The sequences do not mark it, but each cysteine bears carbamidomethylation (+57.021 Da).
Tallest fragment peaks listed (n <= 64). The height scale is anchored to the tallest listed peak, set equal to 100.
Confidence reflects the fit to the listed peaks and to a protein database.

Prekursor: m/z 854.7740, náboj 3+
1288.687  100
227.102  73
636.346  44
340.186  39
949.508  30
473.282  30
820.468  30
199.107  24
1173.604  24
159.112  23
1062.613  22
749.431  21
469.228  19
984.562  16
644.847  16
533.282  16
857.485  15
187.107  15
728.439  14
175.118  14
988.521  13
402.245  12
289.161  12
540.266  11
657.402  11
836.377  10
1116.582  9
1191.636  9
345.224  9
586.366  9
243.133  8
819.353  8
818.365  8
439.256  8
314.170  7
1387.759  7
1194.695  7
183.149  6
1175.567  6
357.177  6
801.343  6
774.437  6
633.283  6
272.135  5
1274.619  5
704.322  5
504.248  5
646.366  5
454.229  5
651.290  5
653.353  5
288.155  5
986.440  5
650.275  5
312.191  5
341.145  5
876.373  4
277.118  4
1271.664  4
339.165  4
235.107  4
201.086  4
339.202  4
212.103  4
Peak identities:
175.118 → y1 +R
289.161 → y2 +N
402.245 → y3 +L
473.282 → y4 +A
636.346 → y5 +Y
749.431 → y6 +L
820.468 → y7 +A
949.508 → y8 +E
1191.636 → y10 +EI
1288.687 → y11 +P
644.847 → y11²⁺
1387.759 → y12 +V
187.107 → b2 +SV
288.155 → b3 +T
836.377 → b8
1274.619 → b12
272.135 → y2-NH3
1271.664 → y11-NH3
357.177 → b4-H2O
504.248 → b5-H2O
633.283 → b6-H2O
704.322 → b7-H2O
818.365 → b8-H2O
819.353 → b8-NH3
159.112 → a2
199.107 → internal PE-CO
201.086 → internal EA
212.103 → internal NP
227.102 → internal PE
235.107 → internal SF
243.133 → internal EL
277.118 → internal FE
314.170 → internal IEA
340.186 → internal PEL
341.145 → internal NPE
439.256 → internal PELV
454.229 → internal NPEL
469.228 → internal PEIE
540.266 → internal PEIEA
653.353 → internal PEIEAL
Possible identities:
#1 SVTSFEANPELVPEIEALYALNR [99%]
Chemical formula: C115H180N28O38; Error: -0.5 ppm; Intensity explained: 74%; Bond coverage: 14 of 22; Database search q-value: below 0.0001; Protein: Methyltransferase, FkbM family (SPO0767, Q5LVD5); Location: 75-97; Observed mass: 2561.300 Da
Likely also present: GNNSAENALYSGTLGGAMEAALQGLR (3+), giving y3 345.224, y5 586.366, y6 657.402, y7 728.439, y8 857.485, y9 988.521, y11 1116.582, y12 1173.604

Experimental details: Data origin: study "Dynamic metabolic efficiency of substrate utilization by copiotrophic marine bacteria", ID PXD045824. The study covers Alteromonas macleodii and Ruegeria pomeroyi DSS-3. Conditions of this sample: strain: DSS-3; material: cells; medium: acetate. Proteolytic enzyme: trypsin. MS used: Orbitrap Fusion.